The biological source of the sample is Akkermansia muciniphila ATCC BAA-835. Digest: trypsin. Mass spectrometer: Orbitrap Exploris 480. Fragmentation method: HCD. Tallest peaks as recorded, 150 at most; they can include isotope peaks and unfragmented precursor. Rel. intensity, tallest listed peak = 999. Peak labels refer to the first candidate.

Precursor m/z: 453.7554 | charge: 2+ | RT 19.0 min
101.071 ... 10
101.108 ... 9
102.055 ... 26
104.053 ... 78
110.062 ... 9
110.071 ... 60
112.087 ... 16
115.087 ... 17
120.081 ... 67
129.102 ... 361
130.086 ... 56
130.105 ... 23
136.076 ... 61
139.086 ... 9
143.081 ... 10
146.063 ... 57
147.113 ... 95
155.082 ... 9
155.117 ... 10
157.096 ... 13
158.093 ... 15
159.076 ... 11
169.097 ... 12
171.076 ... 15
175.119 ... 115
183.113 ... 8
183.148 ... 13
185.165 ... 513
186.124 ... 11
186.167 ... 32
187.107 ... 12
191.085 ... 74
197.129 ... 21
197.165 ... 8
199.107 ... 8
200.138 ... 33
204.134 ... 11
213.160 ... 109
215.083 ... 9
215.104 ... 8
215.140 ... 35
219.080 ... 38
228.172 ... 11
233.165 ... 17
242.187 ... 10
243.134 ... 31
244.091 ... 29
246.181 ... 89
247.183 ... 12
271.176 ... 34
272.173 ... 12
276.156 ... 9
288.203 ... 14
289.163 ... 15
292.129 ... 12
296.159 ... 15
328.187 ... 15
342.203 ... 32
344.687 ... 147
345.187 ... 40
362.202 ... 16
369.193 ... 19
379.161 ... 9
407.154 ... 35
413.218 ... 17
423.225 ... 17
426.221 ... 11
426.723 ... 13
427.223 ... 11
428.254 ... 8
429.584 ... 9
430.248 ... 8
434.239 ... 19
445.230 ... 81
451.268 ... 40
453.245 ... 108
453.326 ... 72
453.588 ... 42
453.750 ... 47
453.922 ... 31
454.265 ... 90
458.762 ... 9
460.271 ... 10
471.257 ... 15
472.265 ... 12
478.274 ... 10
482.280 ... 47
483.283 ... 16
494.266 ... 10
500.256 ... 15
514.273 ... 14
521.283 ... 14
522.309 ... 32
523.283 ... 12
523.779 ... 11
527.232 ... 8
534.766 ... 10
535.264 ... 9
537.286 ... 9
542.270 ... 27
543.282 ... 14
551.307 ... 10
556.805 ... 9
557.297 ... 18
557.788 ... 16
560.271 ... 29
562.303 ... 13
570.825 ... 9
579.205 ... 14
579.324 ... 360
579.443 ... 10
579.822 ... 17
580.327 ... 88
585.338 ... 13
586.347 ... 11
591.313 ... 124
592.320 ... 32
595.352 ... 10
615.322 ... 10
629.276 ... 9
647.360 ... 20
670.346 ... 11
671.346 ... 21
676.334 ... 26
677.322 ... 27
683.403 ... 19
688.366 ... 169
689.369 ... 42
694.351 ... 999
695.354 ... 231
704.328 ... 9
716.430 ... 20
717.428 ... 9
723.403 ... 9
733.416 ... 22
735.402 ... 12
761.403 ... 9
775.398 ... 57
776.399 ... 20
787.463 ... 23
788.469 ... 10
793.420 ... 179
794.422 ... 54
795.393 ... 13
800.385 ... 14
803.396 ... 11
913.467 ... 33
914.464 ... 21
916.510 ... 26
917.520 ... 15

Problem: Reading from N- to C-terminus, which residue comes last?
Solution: It is arginine (R).

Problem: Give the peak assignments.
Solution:
694.351  y6
185.165  a2
579.324  y5
695.354  y6 13C
793.420  y7
175.119  y1
213.160  b2
580.327  y5 13C
136.076  Y immonium
794.422  y7 13C
451.268  y3
407.154  internal DGAY
271.176  y2-NH3
186.167  a2 13C
522.309  y4
244.091  internal DGA
677.322  y6-NH3
676.334  y6-H2O
434.239  y3-NH3
112.087  R-NH3 immonium
328.187  b3
158.093  y1-NH3
288.203  y2
562.303  y5-NH3
187.107  internal VD-CO
292.129  internal GAY
215.104  internal VD

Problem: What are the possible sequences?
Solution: LVDGAYIR
Probability: 0.99
Probably co-isolated: MSPPAFEK/2 at m/z 453.72, with y1 147.113, b2 219.080, y2 276.156, y3 423.225, y5 591.313, y6 688.366, y7 775.398